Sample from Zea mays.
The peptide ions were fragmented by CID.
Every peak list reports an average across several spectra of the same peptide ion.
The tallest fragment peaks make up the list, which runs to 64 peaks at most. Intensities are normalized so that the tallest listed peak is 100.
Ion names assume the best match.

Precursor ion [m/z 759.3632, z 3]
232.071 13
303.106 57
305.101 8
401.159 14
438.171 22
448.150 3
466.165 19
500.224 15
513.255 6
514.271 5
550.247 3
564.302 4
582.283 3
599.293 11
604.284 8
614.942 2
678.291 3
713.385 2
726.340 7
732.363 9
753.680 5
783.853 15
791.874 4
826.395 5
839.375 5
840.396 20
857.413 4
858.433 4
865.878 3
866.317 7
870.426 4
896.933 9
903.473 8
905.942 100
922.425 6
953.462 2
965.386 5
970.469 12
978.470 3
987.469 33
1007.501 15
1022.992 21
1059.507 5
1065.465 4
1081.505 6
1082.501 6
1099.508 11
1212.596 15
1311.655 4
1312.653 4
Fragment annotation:
732.36	y6
970.47	y8 +TH
1099.51	y9 +E
1212.60	y10 +I
1311.66	y11 +V
857.41	y15++
905.94	y16++ +P
987.47	y17++ +Y
1022.99	y18++ +A
232.07	b2 +C(+57.02)A
303.11	b3 +A
466.17	b4 +Y
866.32	b8
965.39	b9 +V
1081.51	y9-H2O
896.93	y16-H2O++
978.47	y17-H2O++
448.15	b4-H2O
438.17	a4
753.68	parent-NH3+++
401.16	int(PTSD)
500.22	int(PTSDV)
599.29	int(PTSDVV)
1082.50	y9-H2O isotope
1312.65	y11 isotope
Ranked matches:
1. C(+57.02)AAYPTSDVVIETHKEDDLL (confidence 0.99)
Monoisotopic mass: 2275.0678 Da
Matched intensity: 73%
Bond coverage: 10 of 19
Order not shown by the fragments: C1-A2, T6-D8, T13-H14, K15-L20